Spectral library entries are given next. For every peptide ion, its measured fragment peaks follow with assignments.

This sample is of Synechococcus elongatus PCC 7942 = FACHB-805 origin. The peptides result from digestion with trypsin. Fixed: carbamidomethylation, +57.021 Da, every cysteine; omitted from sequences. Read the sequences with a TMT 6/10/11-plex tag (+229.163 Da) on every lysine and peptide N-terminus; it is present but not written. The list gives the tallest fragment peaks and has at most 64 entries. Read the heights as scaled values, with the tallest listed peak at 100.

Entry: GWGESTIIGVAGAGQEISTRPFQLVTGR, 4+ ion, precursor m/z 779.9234
- 110.0718;19%
- 112.0875;6% Imm-R-NH3
- 120.0813;82% Imm-F
- 136.0760;11%
- 155.0817;7%
- 158.0927;10% y1-NH3
- 159.0919;16% Imm-W
- 171.1131;6% int(IG)
- 175.1192;37% y1
- 186.0876;9% int(GQ)
- 187.0716;6% int(GE)
- 201.1237;8% int(IS)
- 217.1339;20% int(PF-CO)
- 230.1705;40% whole tag
- 245.1289;6% int(PF)
- 248.1811;100%
- 360.1556;6%
- 376.2760;13%
- 377.2391;10%
- 406.2009;9%
- 415.2065;9%
- 439.7223;13%
- 471.7490;8%
- 478.2781;8%
- 519.2892;32%
- 530.2928;9% b3
- 564.8796;10%
- 605.3502;27%
- 634.3157;26%
- 634.8583;13%
- 659.3349;13% b4
- 670.3767;11%
- 687.8969;10% y12++
- 728.3564;10% b5-H2O
- 744.4113;6%
- 746.3672;12% b5
- 749.4676;8%
- 752.3782;9%
- 759.4089;6%
- 794.3777;8%
- 803.3873;6%
- 808.4337;9%
- 808.9333;10%
- 819.4197;9% a6
- 829.4045;33% b6-H2O
- 844.9583;17% y15++
- 847.4151;48% b6
- 860.4223;6%
- 878.4371;40%
- 880.4724;7% y16++
- 900.4694;6% y17-NH3++
- 908.9875;52% y17++
- 917.5233;16% y8
- 932.5043;7% a7
- 942.4884;8% b7-H2O
- 944.5060;39% y18++
- 960.4995;37% b7
- 965.5482;6%
- 994.0410;10% y19++
- 1022.5511;46% y20++
- 1073.5834;9% b8
- 1079.0938;15% y21++
- 1130.6047;19% b9
- 1244.6764;10% y11-NH3
Reliability: 0.99

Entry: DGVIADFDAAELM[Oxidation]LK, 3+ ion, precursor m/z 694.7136
- 110.0718;21%
- 112.0875;5%
- 115.0870;6%
- 120.0812;85% Imm-F
- 136.0759;13%
- 158.0925;7%
- 159.0766;6% int(AD-CO)
- 169.1337;6%
- 175.1192;32%
- 180.1021;15%
- 183.1495;5%
- 187.0715;15% int(AD)
- 197.1288;8%
- 201.0872;10% int(AE)
- 215.1392;6%
- 230.1705;55% whole tag
- 235.1079;18% int(DF-CO)
- 248.1809;25%
- 261.1272;5% int(LM[Oxidation])
- 263.1028;37% int(DF)
- 286.7023;8%
- 300.1559;9% int(IAD)
- 301.1186;13%
- 307.6893;5%
- 334.1400;6% int(ADF)
- 343.2081;8%
- 345.1973;8% b1
- 372.1593;5%
- 376.2760;82% y1
- 378.1300;19% int(DFD)
- 400.7221;6%
- 402.2187;11% b2
- 449.1666;18% int(ADFD)
- 463.7668;5%
- 473.2922;19% a3
- 489.3601;63% y2
- 499.3446;5%
- 501.2873;75% b3
- 545.3738;6%
- 562.2523;5%
- 572.3971;48% y3-CH4SO
- 586.3762;7% a4
- 588.6567;7%
- 614.3712;78% b4
- 636.3957;22% y3
- 673.3690;14%
- 673.7034;21%
- 685.4089;45% b5
- 685.4797;27% y4-CH4SO
- 688.6935;6%
- 722.8760;6%
- 749.4795;14% y4
- 775.8541;7%
- 796.5134;7%
- 800.4352;100% b6
- 814.5245;13% y5-CH4SO
- 878.5237;6% y5
- 885.5618;10% y6-CH4SO
- 931.9913;5%
- 947.5061;7% b7
- 1062.5312;45% b8
- 1133.5686;14% b9
- 1204.6060;6% b10
- 1333.6471;6% b11
Reliability: 0.99

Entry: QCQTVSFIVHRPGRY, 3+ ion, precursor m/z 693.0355
- 110.0717;15% Imm-H
- 120.0811;28% Imm-F
- 159.9982;7%
- 169.0965;6%
- 175.1191;8%
- 176.0962;9%
- 216.1273;5%
- 230.1703;100% whole tag
- 245.1811;11%
- 247.1967;14%
- 248.1808;38%
- 256.1496;5%
- 259.1689;6%
- 263.1919;11%
- 273.2124;45%
- 277.1406;9%
- 289.0969;7%
- 289.1709;8%
- 296.2130;8%
- 309.1839;6%
- 310.1876;9%
- 322.1923;8%
- 329.1934;14%
- 329.2383;5%
- 330.2338;6% a1
- 358.2288;14% b1
- 365.1814;9%
- 368.2299;6%
- 370.2367;8%
- 371.1774;6%
- 374.1866;12%
- 386.2397;7%
- 388.2033;5%
- 388.2470;8%
- 416.2787;26%
- 427.2582;7%
- 458.2319;6%
- 475.2301;6% y4-NH3
- 492.2566;22% y4
- 499.2915;12% y8++
- 516.3184;11%
- 517.3027;42%
- 518.2596;11% b2
- 534.3311;6%
- 535.3127;12%
- 543.3340;6%
- 615.3582;6%
- 631.3302;7% y5-NH3
- 638.6823;26%
- 646.3179;13% b3
- 747.3659;18% b4
- 768.3903;14% y6-NH3
- 844.4288;7%
- 846.4335;7% b5
- 860.9423;6%
- 867.4583;11% y7-NH3
- 879.4626;8%
- 915.4545;11% b6-H2O
- 933.4661;16% b6
- 960.4905;8%
- 980.5435;6% y8-NH3
- 1080.5352;7% b7
- 1214.6394;9% y10-NH3
- 1232.6346;8%
Reliability: 0.99